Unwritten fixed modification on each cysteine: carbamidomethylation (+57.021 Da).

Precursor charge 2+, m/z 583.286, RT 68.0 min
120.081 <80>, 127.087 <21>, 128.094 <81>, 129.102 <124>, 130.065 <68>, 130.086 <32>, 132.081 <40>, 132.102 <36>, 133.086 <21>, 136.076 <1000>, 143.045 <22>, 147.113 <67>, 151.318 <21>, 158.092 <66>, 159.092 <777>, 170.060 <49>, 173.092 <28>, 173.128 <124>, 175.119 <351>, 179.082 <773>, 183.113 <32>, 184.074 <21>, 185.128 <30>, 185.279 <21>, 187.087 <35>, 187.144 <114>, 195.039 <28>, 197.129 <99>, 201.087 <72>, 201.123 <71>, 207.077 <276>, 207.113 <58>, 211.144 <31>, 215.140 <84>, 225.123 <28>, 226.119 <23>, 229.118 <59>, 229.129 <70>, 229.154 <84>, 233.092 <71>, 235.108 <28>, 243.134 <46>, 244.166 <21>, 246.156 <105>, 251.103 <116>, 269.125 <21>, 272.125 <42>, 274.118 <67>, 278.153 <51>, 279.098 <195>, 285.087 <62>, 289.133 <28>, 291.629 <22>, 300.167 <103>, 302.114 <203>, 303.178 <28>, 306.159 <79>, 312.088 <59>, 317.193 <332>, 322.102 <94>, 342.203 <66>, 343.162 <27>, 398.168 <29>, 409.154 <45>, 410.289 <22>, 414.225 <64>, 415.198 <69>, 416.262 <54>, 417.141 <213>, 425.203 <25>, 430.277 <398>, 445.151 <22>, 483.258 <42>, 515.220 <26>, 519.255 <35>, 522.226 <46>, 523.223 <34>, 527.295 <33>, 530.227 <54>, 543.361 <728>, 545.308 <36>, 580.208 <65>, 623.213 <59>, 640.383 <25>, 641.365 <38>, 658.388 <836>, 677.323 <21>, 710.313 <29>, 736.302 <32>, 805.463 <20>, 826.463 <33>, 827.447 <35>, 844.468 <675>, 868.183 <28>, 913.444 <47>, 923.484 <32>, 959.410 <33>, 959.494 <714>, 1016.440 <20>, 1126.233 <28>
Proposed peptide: [Carbamyl]-YDWDLLAAR - 0.99
Formula: C53H76N14O16
Protein match: 116 kDa U5 small nuclear ribonucleoprotein component (EFTUD2, Q15029)
Location: 722-730
Measured neutral mass: 1164.557 Da
Residues the ladder does not order: none
Annotated peaks: imm Y = 136.076, y1-NH3 = 158.092, imm W = 159.092, y1 = 175.119, a1 = 179.082, internal LA = 185.128, internal DL-CO = 201.123, b1 = 207.077, internal DL = 229.118, y2-NH3 = 229.129, y2 = 246.156, internal DW-CO = 274.118, y3-NH3 = 300.167, internal DW = 302.114, y3 = 317.193, b2 = 322.102, internal DLL = 342.203, y7-NH3(2+) = 414.225, internal WDL = 415.198, internal DWD = 417.141, y4 = 430.277, internal DWDL = 530.227, y5 = 543.361, b4 = 623.213, y6-H2O = 640.383, y6-NH3 = 641.365, y6 = 658.388, y7-H2O = 826.463, y7-NH3 = 827.447, y7 = 844.468, y8 = 959.494

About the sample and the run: The sample analysed here came from Homo sapiens. Experimental condition: clinical group: histologically normal; time: adult; material: monocytes; extract: basic reversed-phase peptide fractionation; method: basic reversed-phase fractionation, LTQ Orbitrap Elite; fraction: 14. Proteolysis: trypsin. Ions fragmented via HCD.